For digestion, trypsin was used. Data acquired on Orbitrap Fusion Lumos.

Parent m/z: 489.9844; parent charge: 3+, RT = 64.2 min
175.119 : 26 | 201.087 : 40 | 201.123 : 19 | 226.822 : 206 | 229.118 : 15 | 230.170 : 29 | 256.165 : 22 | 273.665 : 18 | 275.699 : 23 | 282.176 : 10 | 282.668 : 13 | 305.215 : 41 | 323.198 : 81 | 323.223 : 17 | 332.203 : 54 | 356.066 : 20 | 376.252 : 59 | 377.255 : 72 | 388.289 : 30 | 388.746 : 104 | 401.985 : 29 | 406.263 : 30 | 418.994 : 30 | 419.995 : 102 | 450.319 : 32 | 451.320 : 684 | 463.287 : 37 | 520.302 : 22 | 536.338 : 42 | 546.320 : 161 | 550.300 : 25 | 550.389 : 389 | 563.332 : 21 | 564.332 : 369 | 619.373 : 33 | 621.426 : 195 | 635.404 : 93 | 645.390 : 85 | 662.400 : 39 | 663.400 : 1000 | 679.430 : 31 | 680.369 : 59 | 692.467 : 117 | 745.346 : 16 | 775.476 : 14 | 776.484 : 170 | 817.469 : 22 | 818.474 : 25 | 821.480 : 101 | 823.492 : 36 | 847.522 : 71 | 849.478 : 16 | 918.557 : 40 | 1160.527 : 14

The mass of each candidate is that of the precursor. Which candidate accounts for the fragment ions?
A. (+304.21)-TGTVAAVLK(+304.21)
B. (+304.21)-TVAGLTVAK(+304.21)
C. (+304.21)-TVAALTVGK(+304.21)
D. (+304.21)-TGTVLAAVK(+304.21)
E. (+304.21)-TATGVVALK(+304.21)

Answer D: (+304.21)-TGTVLAAVK(+304.21).

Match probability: 99%
Peak labels:
b4 663.400
y1 451.320
y2 550.389
b3 564.332
y3 621.426
b5 776.484
b3-H2O 546.320
y4 692.467
a4 635.404
b4-H2O 645.390
b6 847.522
a3 536.338
whole tag 305.215
b7 918.557
b2 463.287
b1 406.263
y2++ 275.699
LAA internal 256.165
TV internal 201.123